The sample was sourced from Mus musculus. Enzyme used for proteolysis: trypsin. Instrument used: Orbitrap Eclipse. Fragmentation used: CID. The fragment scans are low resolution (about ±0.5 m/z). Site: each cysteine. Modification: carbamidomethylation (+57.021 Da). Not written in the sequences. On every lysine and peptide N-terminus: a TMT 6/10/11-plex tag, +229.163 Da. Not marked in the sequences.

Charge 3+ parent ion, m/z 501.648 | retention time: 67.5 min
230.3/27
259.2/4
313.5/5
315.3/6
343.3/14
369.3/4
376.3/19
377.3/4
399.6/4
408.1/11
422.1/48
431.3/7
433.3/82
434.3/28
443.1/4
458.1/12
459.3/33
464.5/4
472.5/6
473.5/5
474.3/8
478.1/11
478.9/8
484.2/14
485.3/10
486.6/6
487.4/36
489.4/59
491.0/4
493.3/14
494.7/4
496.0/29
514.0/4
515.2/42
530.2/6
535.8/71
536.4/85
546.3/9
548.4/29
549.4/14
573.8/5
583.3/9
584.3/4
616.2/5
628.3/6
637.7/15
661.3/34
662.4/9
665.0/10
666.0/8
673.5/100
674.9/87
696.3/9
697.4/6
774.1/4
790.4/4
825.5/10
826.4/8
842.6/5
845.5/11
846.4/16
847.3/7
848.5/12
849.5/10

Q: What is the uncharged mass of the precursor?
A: Take the m/z, subtract 1.00728, multiply what remains by 3, and you get 1501.922 Da.

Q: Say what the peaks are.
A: y1 +K = 376.3, y2 +G = 433.3, y3 +D = 548.4, y4 +L = 661.3, y5 +E = 790.4, b1 +I = 343.3, b5 = 842.6, b5^2 = 422.1, b7^2 +LD = 535.8, b3-NH3 = 583.3, b5-NH3 = 825.5, a1 = 315.3, precursor-H2O^3 = 496.0, y1 13C = 377.3, y2 13C = 434.3, y3 13C = 549.4, b3-NH3 13C = 584.3, y4 13C = 662.4

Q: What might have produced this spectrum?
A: IRTIELDGK
Posterior probability: 99%

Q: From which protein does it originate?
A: Ras-related protein Rab-8A (Rab8a, P55258), residues 47 to 55 (not unique: other genes encoding it, 3).